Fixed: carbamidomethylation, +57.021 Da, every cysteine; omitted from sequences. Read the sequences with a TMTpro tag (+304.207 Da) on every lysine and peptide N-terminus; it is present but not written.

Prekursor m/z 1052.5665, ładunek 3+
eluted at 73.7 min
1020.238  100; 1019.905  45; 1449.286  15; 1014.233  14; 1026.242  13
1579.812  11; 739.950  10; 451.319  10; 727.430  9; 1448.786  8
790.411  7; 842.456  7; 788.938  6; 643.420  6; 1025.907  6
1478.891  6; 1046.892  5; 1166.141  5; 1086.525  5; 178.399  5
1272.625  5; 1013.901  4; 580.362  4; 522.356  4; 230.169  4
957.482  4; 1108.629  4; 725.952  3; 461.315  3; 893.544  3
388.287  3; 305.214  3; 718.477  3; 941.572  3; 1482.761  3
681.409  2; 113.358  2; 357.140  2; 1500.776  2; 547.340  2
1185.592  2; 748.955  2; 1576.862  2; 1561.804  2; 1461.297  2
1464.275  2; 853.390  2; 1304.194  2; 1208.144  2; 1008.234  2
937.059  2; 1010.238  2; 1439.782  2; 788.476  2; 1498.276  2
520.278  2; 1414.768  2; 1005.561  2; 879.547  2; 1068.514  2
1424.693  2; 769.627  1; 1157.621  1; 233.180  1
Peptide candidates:
1. RLS[Phospho]SASTGKPPLSVEDDFEK 75%
2. RLSSAS[Phospho]TGKPPLSVEDDFEK 10%
3. RLSS[Phospho]ASTGKPPLSVEDDFEK 10%
Localization is not certain.
Matched peaks for the first candidate: 451.319 y1, 580.362 y2, 727.430 y3, 842.456 y4, 957.482 y5, 1086.525 y6, 1185.592 y7, 1272.625 y8, 1482.761 y10, 1579.812 y11, 790.411 y11²⁺, 1208.144 y17²⁺, 461.315 b1, 1576.862 b9, 788.938 b9²⁺, 1157.621 b16²⁺, 1068.514 y6-H2O, 1561.804 y11-H2O, 643.420 b3-H3PO4, 1478.891 b9-H3PO4, 739.950 b9-H3PO4²⁺, 788.476 b10-H3PO4²⁺, 893.544 b12-H3PO4²⁺, 937.059 b13-H3PO4²⁺, 1108.629 b16-H3PO4²⁺, 1166.141 b17-H3PO4²⁺, 1304.194 b19-H3PO4²⁺, 1019.905 prec-H3PO4³⁺, 1046.892 prec-NH3³⁺, 305.214 intact tag, 1020.238 prec-H3PO4³⁺ iso1

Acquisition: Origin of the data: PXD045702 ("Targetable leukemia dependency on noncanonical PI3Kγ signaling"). Taxon: Homo sapiens. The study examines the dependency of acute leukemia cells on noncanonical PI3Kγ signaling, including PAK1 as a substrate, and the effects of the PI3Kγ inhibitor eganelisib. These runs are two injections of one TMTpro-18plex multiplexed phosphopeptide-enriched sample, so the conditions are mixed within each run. Proteins were cut into peptides with trypsin. Instrument: Orbitrap Fusion Lumos (fragmentation by HCD).